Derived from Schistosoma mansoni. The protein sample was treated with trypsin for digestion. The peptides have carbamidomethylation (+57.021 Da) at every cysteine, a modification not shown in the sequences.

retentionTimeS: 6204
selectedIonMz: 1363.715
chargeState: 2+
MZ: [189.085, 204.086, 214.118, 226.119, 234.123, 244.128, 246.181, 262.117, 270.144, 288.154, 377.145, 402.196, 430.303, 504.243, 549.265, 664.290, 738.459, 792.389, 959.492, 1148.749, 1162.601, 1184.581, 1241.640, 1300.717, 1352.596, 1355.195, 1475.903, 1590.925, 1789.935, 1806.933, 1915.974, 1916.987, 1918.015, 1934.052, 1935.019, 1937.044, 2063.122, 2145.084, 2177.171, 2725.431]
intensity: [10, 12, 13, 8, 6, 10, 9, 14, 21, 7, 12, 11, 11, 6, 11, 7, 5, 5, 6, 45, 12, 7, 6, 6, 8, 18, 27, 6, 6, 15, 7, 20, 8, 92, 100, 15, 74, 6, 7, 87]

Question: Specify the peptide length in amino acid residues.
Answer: 25 amino acid residues.

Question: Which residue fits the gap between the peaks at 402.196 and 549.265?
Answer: The spacing comes out at 147.069. That corresponds to phenylalanine (F), residue mass 147.068.

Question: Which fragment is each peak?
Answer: 189.085: b2 | 214.118: internal VN | 234.123: internal NF-CO | 244.128: internal DK | 246.181: y2 | 262.117: internal NF | 270.144: b3-H2O | 288.154: b3 | 377.145: internal NFD | 402.196: b4 | 430.303: y4 | 549.265: b5 | 664.290: b6 | 738.459: y14^2 | 792.389: b7 | 1148.749: y11 | 1184.581: b22^2 | 1355.195: precursor-NH3^2 | 1475.903: y14 | 1590.925: y15 | 1918.015: y18-NH3 | 1935.019: y18 | 2063.122: y19

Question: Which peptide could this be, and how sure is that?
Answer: TSVNFDKPSCDVNNPRPVIGVAIVK
P(correct): 99%
Lower-ranked matches: n/a

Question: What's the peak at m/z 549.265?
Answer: m/z 549.265 corresponds to b5, i.e. the first 5 residues (TSVNF), charge 1+.